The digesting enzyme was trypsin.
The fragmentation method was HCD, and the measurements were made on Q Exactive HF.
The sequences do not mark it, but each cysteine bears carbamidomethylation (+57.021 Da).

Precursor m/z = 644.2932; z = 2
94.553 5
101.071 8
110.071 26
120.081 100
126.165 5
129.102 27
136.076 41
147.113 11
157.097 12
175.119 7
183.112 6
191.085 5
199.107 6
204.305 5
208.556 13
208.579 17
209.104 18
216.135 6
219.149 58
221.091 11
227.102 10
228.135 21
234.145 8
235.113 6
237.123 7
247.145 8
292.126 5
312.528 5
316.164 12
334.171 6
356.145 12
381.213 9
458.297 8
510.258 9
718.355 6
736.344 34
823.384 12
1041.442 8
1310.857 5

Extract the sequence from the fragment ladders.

Charge 2+ and m/z 644.2932 put the neutral mass of the precursor at 1286.572 Da.

y series, C-terminal end first, starting from the mass of water plus a proton (19.018):
y1 147.113: +128.095 = K
y2 234.145: +87.032 = S
y3 381.213: +147.068 = F
y4 510.258: +129.045 = E
y6 736.344: +226.086 = a mass that would fit E + P
y7 823.384: +87.040 = S
y9 1041.442: +218.058 = a mass that would fit A + M(+15.99), or M + S
Step from the last y ion to MH+: 246.14 = a mass that would fit F + V

Beginning at a proton (1.007), read the b ions from the N-terminus:
b2 247.145: +246.138 = a mass that would fit F + V
b3 334.171: +87.026 = S

Joining the ladders at b 334.171 and y 823.384: 131.03 = M

The steps fix <gap 246.138>SMS<gap 226.086>EFSK, where a mass stands for residues that they leave open.

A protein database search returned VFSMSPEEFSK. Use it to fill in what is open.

VF accounts for the 246.138 gap (calc. 246.137).
PE accounts for the 226.086 gap (calc. 226.095).
Whole peptide: calculated 1286.585 Da, measured 1286.572.

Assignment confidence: 99%
Annotation: immonium F (120.08), y1-18 (129.10), y1 (147.11), internal PE-28 (199.11), y2-18 (216.14), a2 (219.15), internal PE (227.10), y2 (234.15), b2 (247.15), b3-18 (316.16), b3 (334.17), internal PEE (356.15), y3 (381.21), y4 (510.26), y6 (736.34), y7 (823.38), y9 (1041.44)